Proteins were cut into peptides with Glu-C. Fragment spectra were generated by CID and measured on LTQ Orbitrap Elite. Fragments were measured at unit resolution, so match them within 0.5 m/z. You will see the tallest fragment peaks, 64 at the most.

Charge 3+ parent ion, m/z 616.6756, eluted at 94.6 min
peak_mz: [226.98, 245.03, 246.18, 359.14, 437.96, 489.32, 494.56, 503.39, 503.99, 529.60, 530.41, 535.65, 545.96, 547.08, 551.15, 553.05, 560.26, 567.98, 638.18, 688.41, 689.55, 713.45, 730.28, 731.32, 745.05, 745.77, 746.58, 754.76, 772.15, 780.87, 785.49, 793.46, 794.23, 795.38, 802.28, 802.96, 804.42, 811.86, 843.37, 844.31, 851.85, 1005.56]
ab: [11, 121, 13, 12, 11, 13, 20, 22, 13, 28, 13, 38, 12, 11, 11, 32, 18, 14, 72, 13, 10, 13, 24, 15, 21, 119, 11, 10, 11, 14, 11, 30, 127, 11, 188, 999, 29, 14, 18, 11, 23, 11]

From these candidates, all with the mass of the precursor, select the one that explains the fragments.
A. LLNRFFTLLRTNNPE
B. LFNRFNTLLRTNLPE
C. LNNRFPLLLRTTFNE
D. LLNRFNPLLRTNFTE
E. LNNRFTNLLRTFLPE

The peptide is LLNRFFTLLRTNNPE (A). Count of matched b and y ions: 15 for A, 8 for B, 1 for C, 4 for D and 6 for E.

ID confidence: 99%
Peak identities: 245.03: y2 | 638.18: b10 2+ | 730.28: y6 | 731.32: y6 isotope | 793.46: b13-H2O 2+ | 794.23: b13-NH3 2+ | 802.28: b13 2+ or y13-H2O 2+